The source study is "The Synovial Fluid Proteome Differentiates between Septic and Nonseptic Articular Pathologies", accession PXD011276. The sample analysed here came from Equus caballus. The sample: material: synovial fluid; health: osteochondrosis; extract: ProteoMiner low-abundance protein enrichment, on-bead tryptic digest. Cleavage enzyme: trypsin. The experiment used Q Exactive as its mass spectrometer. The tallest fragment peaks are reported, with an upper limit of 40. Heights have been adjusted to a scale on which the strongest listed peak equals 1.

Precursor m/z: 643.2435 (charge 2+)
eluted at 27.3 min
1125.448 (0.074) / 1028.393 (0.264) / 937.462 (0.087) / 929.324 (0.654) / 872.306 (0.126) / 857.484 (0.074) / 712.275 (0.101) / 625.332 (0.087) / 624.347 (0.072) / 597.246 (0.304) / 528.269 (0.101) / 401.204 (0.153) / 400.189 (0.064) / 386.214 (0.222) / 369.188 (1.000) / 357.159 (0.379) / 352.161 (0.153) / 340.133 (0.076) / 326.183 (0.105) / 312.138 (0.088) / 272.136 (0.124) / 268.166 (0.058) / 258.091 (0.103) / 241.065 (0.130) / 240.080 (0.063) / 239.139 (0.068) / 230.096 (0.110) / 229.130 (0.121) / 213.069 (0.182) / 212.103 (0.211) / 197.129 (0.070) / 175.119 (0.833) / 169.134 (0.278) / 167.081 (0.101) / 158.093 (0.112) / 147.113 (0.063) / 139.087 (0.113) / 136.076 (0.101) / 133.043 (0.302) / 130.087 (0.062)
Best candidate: C[Carbamidomethyl]PVGC[Carbamidomethyl]DC[Carbamidomethyl]FDR
Assignment confidence: secure
Chemical formula: C50H76N16O18S3 | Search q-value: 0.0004 | Taxon: Equus caballus
Fragment matches: {"y1": 175.12, "y7": 929.32, "b3": 357.16, "y4": 597.25, "a1": 133.04, "internal PV-CO": 169.13, "y8": 1028.39, "y6": 872.31, "y2-H2O": 272.14, "y1-NH3": 158.09, "a2": 230.10, "b2": 258.09, "y5": 712.28, "y9": 1125.45, "internal PV": 197.13, "b2-H2O": 240.08}